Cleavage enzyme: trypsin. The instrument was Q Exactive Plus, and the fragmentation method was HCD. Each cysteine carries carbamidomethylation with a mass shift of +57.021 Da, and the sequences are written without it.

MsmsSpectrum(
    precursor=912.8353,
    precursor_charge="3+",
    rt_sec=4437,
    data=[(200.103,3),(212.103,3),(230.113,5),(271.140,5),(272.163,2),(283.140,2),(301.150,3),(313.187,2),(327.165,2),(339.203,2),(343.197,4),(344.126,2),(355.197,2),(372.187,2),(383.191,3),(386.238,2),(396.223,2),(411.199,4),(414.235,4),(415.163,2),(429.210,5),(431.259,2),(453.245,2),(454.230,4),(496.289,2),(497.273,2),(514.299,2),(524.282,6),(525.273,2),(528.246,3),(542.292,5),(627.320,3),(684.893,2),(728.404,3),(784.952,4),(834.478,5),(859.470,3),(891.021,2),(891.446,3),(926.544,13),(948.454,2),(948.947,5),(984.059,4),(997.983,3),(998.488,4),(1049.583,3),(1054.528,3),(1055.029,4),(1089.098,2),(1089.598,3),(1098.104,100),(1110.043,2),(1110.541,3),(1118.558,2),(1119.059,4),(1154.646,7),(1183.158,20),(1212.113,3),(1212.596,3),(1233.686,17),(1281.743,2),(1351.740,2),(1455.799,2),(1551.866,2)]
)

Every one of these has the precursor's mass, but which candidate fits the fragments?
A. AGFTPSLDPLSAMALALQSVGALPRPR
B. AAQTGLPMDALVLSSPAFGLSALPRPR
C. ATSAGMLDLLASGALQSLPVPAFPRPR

B
Matched b and y ions stand at 0 for A, 18 for B and 0 for C.

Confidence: 99%
Peak assignments:
1098.104,y21^2
1183.158,y23^2
1233.686,y24^2
926.544,y18^2
1154.646,y22^2
524.282,b6-H2O
542.292,b6
834.478,y16^2
429.210,b5
271.140,b3
230.113,int(QT)
784.952,y15^2
984.059,y19^2
411.199,b5-H2O
200.103,int(AQ)
1089.598,y21-NH3^2
528.246,int(PMDAL)
212.103,int(QT-H2O)
728.404,y14^2
301.150,int(AQT)
1049.583,y20^2
627.320,int(PMDALV)
283.140,int(AQT-H2O)
272.163,int(TGL)
891.021,y17^2
415.163,int(PMDA)
344.126,int(PMD)
372.187,b4
525.273,b6-NH3
514.299,a6
684.893,y13^2
1455.799,y14
1281.743,y12
1551.866,y15-NH3
1351.740,y13-NH3
1089.098,y21-H2O^2